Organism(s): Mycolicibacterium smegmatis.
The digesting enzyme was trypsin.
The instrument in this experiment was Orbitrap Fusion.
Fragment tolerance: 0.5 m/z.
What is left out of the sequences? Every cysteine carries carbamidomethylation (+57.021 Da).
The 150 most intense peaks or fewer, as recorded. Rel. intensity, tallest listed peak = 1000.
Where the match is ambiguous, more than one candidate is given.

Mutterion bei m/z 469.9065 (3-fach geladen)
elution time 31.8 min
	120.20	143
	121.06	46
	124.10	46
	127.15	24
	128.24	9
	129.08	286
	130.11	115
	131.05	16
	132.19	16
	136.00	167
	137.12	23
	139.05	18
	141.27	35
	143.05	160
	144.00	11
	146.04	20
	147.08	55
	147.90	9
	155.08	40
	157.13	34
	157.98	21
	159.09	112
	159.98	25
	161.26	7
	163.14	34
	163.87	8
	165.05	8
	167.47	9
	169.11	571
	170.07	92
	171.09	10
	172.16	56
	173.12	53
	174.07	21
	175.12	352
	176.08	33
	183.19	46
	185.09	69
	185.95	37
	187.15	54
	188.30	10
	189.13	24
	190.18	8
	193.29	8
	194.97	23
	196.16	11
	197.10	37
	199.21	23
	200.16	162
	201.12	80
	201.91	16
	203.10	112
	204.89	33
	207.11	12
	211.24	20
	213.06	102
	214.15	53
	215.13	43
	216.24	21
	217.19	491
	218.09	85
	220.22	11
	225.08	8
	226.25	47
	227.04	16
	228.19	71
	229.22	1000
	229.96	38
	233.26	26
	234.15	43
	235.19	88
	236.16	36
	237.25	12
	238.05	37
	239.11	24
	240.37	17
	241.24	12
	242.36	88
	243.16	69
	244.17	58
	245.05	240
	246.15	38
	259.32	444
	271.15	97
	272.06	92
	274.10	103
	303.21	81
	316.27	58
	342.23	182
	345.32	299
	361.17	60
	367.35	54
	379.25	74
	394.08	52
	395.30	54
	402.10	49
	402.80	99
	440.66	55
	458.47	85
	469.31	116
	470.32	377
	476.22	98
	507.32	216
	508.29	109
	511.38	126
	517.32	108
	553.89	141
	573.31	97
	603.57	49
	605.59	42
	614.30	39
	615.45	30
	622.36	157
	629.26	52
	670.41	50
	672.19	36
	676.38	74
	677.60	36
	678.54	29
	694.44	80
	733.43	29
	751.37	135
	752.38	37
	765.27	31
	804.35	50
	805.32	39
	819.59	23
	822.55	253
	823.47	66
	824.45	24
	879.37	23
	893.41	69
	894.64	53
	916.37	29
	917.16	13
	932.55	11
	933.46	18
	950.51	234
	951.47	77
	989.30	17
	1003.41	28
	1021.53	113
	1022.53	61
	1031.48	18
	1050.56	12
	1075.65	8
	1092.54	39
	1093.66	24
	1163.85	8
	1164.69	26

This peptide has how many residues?
It contains 14 residues.

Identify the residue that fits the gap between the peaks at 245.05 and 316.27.
Between the peaks lies a gap of 71.22, matching alanine (A), for which the residue mass is 71.04.

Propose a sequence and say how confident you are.
#1 IMAAAGAAEDGFRK (99%)

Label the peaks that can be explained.
120.20 is imm F, 129.08 is y1-H2O, 147.08 is y1, 217.19 is a2, 245.05 is b2, 303.21 is y2, 316.27 is b3, 402.80 is y7-H2O^2, 476.22 is y9^2, 507.32 is y4, 511.38 is y10^2, 573.31 is y12-H2O^2, 622.36 is y5, 733.43 is y6-H2O, 751.37 is y6, 752.38 is y6 iso1, 822.55 is y7, 823.47 is y7 iso1, 893.41 is y8, 950.51 is y9, 951.47 is y9 iso1, 1021.53 is y10, 1022.53 is y10 iso1, 1092.54 is y11, 1093.66 is y11 iso1

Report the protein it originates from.
acyl-CoA oxidase (MSMEG_4474, A0R0Q9), residues 53 to 66.

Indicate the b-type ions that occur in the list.
b2 and b3.

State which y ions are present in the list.
y1, y2, y4, y5, y6, y7, y8, y9, y10 and y11.